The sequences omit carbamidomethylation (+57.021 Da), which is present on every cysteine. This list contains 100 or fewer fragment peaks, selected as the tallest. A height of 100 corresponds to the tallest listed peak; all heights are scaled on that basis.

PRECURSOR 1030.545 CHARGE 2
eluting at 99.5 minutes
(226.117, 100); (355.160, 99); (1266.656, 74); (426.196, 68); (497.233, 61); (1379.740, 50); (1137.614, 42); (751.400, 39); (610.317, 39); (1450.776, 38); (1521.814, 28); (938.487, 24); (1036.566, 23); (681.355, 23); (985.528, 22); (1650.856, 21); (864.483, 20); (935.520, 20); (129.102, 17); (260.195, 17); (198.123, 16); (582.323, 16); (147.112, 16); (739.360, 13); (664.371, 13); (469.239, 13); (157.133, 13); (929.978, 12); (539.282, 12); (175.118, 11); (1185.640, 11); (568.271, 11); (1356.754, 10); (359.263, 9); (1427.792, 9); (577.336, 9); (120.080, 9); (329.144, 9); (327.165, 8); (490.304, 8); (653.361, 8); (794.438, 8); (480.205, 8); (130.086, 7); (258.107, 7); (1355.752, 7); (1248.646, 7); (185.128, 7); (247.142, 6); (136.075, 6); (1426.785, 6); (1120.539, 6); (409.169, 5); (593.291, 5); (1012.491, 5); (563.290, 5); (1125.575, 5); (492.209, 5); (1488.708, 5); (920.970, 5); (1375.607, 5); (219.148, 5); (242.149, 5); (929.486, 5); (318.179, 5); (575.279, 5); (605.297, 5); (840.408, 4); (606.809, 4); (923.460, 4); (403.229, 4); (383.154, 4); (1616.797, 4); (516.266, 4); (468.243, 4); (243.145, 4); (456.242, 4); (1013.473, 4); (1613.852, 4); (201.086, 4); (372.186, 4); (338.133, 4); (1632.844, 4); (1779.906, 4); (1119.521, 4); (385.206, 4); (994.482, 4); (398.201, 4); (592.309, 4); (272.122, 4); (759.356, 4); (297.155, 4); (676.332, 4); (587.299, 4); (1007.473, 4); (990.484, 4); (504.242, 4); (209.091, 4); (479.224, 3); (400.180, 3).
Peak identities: 147.112 [y(1)]; 260.195 [y(2)]; 359.263 [y(3)]; 490.304 [y(4)]; 577.336 [y(5)]; 664.371 [y(6)]; 751.400 [y(7)]; 864.483 [y(8)]; 935.520 [y(9)]; 1036.566 [y(10)]; 1137.614 [y(11)]; 1266.656 [y(12)]; 1379.740 [y(13)]; 1450.776 [y(14)]; 1521.814 [y(15)]; 1650.856 [y(16)]; 938.487 [y(18)^2+]; 185.128 [b(2)]; 539.282 [b(5)]; 610.317 [b(6)]; 681.355 [b(7)]; 794.438 [b(8)]; 1125.575 [b(11)]; 129.102 [y(1)-H2O]; 130.086 [y(1)-NH3]; 1248.646 [y(12)-H2O]; 1632.844 [y(16)-H2O]; 929.486 [y(18)-H2O^2+]; 929.978 [y(18)-NH3^2+]; 592.309 [b(6)-H2O]; 593.291 [b(6)-NH3]; 157.133 [a(2)]; 582.323 [a(6)]; 653.361 [a(7)]; 198.123 [internal PQ-CO]; 201.086 [internal EA]; 226.117 [internal PQ]; 258.107 [internal QE]; 272.122 [internal EAA]; 329.144 [internal QEA]; 355.160 [internal PQE]; 385.206 [internal EAAI]; 400.180 [internal QEAA]; 426.196 [internal PQEA]; 468.243 [internal LPQE]; 497.233 [internal PQEAA]
Candidates:
#1 ALPQEAAIETTAISSSMVIK, probability 99%
Matched intensity: 76%
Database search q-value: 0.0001
Taxon: Mus musculus
Order not fixed by the main ion series: A1-L2, P3-Q4

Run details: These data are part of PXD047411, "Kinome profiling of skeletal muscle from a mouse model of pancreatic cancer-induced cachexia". The origin of the sample is Mus musculus. Sample details: strain: C57BL/6J; material: quadriceps muscle; extract: multiplexed kinase inhibitor bead enrichment. Proteolysis: trypsin. Fragment spectra were generated by HCD and measured on Q Exactive HF.